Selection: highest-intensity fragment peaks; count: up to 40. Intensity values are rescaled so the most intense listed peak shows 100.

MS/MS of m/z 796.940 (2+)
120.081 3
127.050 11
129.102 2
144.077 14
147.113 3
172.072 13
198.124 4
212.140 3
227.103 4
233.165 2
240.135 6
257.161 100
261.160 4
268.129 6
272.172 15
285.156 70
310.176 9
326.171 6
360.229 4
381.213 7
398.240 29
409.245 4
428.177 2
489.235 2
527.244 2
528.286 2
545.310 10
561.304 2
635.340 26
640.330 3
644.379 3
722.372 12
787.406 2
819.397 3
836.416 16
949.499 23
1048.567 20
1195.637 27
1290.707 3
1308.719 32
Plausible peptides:
* [+57.0215]-NILFVINSPEVYK [moderate]
Observed mass: 1591.865 Da
Explained peaks:
m/z 120.08: imm F
m/z 129.10: y(1)-H2O
m/z 144.08: a(1)
m/z 147.11: y(1)
m/z 172.07: b(1)
m/z 227.10: int(PE)
m/z 233.17: int(LF-CO)
m/z 257.16: a(2)
m/z 261.16: int(LF)
m/z 268.13: b(2)-NH3
m/z 285.16: b(2)
m/z 310.18: y(2)
m/z 326.17: int(PEV)
m/z 360.23: int(LFV)
m/z 381.21: b(3)-NH3
m/z 398.24: b(3)
m/z 409.25: y(3)
m/z 428.18: int(NSPE)
m/z 489.24: int(PEVY)
m/z 528.29: b(4)-NH3
m/z 545.31: b(4)
m/z 635.34: y(5)
m/z 644.38: b(5)
m/z 722.37: y(6)
m/z 836.42: y(7)
m/z 949.50: y(8)
m/z 1048.57: y(9)
m/z 1195.64: y(10)
m/z 1290.71: y(11)-H2O
m/z 1308.72: y(11)

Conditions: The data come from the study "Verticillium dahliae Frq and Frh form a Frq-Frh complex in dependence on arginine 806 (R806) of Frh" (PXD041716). The biological material was derived from Verticillium dahliae JR2. Sample details: strain: JR2; material: mycelium; medium: simulated xylem medium; time: 2 days; extract: GFP pull-down eluate. Protein digestion was performed with trypsin. MS instrument: Q Exactive HF. Peaks come from MaxQuant's processed lists, in which most multiply charged fragments are given as 1+.